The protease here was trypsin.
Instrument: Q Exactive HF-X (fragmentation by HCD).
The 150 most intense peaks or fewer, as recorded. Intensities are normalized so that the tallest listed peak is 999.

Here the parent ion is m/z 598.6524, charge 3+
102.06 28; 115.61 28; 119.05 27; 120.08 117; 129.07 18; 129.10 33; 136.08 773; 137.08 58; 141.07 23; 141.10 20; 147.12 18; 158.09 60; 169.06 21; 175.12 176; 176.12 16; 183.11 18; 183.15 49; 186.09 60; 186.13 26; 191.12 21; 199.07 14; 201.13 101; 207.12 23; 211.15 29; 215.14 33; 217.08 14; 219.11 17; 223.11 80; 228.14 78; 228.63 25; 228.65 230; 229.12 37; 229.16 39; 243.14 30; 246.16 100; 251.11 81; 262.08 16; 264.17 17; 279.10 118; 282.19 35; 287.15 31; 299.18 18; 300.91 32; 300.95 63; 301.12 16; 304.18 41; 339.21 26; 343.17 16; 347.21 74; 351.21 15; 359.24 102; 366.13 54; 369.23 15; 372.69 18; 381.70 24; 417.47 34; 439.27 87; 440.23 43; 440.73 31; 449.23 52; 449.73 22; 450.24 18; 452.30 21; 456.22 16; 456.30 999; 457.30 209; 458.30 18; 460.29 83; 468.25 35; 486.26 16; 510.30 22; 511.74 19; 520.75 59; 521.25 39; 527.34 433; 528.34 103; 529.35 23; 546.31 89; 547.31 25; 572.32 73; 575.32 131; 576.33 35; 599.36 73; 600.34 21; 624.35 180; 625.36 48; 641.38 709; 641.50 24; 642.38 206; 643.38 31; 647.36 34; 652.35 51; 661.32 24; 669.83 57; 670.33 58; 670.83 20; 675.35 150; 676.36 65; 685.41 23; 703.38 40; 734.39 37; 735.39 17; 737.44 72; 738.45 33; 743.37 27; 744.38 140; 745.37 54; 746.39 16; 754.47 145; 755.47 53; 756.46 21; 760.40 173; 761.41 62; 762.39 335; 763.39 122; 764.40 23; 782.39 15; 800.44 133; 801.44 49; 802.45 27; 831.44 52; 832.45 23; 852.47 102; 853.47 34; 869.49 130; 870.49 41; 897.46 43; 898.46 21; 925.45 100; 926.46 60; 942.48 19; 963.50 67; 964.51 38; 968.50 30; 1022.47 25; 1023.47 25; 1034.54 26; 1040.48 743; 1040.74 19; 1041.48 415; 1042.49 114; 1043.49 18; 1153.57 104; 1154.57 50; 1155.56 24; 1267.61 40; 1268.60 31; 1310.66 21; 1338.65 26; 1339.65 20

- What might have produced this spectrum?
  KGTWVIDYAGQDLTAR
Confidence in the match: very high

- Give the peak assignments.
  {"175.12": "y1", "246.16": "y2", "347.21": "y3", "460.29": "y4", "575.32": "y5", "703.38": "y6", "760.40": "y7", "831.44": "y8", "186.13": "b2", "572.32": "b5", "685.41": "b6", "800.44": "b7", "963.50": "b8", "1034.54": "b9", "158.09": "y1-NH3", "743.37": "y7-NH3", "652.35": "y12-H2O 2+", "301.12": "int. GQD", "136.08": "Imm-Y", "137.08": "Imm-Y M+1", "176.12": "y1 M+1", "576.33": "y5 M+1", "761.41": "y7 M+1", "801.44": "b7 M+1", "802.45": "b7 M+2", "832.45": "y8 M+1", "964.51": "b8 M+1"}